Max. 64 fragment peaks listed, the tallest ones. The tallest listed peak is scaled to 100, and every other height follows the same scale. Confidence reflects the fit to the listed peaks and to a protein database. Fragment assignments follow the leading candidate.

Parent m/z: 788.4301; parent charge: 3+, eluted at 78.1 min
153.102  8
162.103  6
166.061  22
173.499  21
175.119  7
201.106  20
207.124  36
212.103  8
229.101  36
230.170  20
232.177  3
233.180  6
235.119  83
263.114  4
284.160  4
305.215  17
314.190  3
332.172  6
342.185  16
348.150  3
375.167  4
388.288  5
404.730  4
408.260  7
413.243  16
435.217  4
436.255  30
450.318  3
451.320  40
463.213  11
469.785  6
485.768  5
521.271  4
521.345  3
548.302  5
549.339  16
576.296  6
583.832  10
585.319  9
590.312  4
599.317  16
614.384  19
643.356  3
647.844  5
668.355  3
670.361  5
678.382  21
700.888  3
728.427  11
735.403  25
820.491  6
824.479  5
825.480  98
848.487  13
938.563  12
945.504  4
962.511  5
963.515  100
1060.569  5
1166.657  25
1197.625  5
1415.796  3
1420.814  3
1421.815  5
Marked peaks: 451.320 = y(1) +K[TMTpro]; 614.384 = y(2) +Y; 728.427 = y(3) +N; 825.480 = y(4) +P; 413.243 = y(4)²⁺; 938.563 = y(5) +L; 469.785 = y(5)²⁺; 1166.657 = y(7) +PM; 583.832 = y(7)²⁺; 700.888 = y(9)²⁺ +PH; 436.255 = b(1) +[TMTpro]-M; 549.339 = b(2) +L; 678.382 = b(3) +E; 735.403 = b(4) +G; 848.487 = b(5) +L; 963.515 = b(6) +D; 1060.569 = b(7) +P; 1197.625 = b(8) +H; 599.317 = b(8)²⁺; 647.844 = b(9)²⁺ +P; 404.730 = y(4)-NH3²⁺; 945.504 = b(6)-H2O; 590.312 = b(8)-H2O²⁺; 408.260 = a(1); 521.345 = a(2); 820.491 = a(5); 201.106 = int(PM-CO); 207.124 = int(PH-CO); 212.103 = int(PN); 229.101 = int(PM); 235.119 = int(PH); 332.172 = int(PHP); 342.185 = int(PML); 375.167 = int(PNY); 463.213 = int(PHPM); 576.296 = int(PHPML); 305.215 = tag ion
Interpretation: [TMTpro]-MLEGLDPHPMLPNYK[TMTpro]
Match confidence: secure
Modifications: a TMTpro tag on the N-terminus and a TMTpro tag on K15
Calculated monoisotopic mass: 2362.2674 Da
Error: +0.4 ppm
Explained intensity: 81%
Bonds covered: 14 of 14
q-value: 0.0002
Protein match: DNA topoisomerase 2 (Top2b, A0A8I5Y7L4)
Location: 888-902
Measured neutral mass: 2362.268 Da
Order taken from the database: none

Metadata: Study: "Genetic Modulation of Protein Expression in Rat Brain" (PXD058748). The sample under study is from Rattus norvegicus. Conditions of this sample: material: whole brain. Enzyme used for proteolysis: trypsin. Fragment spectra were generated by HCD and measured on Orbitrap Fusion.